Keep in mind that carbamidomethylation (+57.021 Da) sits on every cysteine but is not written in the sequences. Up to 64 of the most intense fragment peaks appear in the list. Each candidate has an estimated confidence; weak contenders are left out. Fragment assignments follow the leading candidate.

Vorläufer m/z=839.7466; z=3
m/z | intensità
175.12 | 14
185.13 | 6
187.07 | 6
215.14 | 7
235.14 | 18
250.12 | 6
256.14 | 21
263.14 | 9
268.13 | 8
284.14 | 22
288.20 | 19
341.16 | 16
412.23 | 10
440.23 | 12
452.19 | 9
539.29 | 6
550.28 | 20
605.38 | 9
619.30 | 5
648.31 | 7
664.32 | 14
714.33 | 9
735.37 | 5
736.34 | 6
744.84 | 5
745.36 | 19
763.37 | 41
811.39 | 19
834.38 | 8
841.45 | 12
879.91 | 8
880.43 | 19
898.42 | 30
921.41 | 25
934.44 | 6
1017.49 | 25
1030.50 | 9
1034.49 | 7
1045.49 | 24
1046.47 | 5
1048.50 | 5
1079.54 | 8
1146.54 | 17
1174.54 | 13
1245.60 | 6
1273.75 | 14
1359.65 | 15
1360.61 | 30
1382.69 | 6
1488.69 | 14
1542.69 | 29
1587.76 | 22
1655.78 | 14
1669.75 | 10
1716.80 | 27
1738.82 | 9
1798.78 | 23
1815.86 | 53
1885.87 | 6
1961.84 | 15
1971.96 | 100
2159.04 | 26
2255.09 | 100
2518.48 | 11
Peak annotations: 175.12 -> y1, 288.20 -> y2, 605.38 -> y5, 880.43 -> y7, 1017.49 -> y8, 1146.54 -> y9, 1245.60 -> y10, 1359.65 -> y11, 1488.69 -> y12, 744.84 -> y12++, 1587.76 -> y13, 1716.80 -> y14, 1815.86 -> y15, 1971.96 -> y17, 2255.09 -> y19, 263.14 -> b2, 736.34 -> y12-NH3++, 235.14 -> a2, 185.13 -> int(AL), 256.14 -> int(PW-CO), 284.14 -> int(PW), 341.16 -> int(PWG), 440.23 -> int(PWGV), 539.29 -> int(PWGVV)
Rank 1: VYPWGVVEVENVEHCDFVALR
Certainty: near certain
Close rivals: none close
Elemental formula: C115H169N29O33S
Explained intensity: 51%
Order not shown by the fragments: V1-Y2, P3-W4, G5-V6, C15-D16, F17-A19

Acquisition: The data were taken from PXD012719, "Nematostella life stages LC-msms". The sample analysed here came from Nematostella vectensis. The proteins had been digested by trypsin. Acquisition instrument: Q Exactive. Fragment peaks have been charge-reduced to 1+ wherever their charge could be determined.